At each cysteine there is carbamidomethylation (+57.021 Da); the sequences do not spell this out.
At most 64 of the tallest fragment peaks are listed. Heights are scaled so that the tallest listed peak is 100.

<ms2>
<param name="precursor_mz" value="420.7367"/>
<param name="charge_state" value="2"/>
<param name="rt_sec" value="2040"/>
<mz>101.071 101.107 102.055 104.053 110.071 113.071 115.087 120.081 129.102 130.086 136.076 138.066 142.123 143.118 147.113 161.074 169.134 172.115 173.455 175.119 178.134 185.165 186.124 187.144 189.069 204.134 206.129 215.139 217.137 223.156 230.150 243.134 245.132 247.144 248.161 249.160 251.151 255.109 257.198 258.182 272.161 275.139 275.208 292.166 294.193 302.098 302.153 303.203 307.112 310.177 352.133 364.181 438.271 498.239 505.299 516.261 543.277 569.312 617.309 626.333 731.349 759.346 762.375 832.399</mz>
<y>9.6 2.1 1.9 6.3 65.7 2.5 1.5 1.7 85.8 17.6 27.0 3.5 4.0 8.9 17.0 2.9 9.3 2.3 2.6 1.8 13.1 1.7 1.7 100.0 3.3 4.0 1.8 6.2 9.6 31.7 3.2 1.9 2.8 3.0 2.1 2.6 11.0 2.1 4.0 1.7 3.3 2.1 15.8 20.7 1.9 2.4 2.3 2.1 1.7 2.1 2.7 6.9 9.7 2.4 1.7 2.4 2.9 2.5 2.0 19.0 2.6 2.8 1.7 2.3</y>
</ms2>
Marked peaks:
y1 147.113
y2 275.208
y3 438.271
y4 569.312
y5 626.333
b2 215.139
b3 272.161
y1-H2O 129.102
y1-NH3 130.086
y2-H2O 257.198
y2-NH3 258.182
a2 187.144
int LGM 302.153
int GMY 352.133
K immonium 101.107
M immonium 104.053
Y immonium 136.076
Peptide call: TLGMYKK - very strong, 99%
Modified residues: none | Formula: C38H65N9O10S | Calculated mass: 839.4575 Da | Precursor mass error: +1.6 ppm | Matched intensity: 54% | Cleavages seen: 5 of 6 | Protein's organism: Fusobacterium nucleatum | Residues whose order the peaks leave open: T1-L2

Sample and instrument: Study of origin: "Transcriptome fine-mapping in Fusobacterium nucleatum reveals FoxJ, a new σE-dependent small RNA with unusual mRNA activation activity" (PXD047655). This one is from Fusobacterium nucleatum subsp. nucleatum ATCC 23726. The protease used was trypsin. Instrument: Orbitrap Fusion, HCD.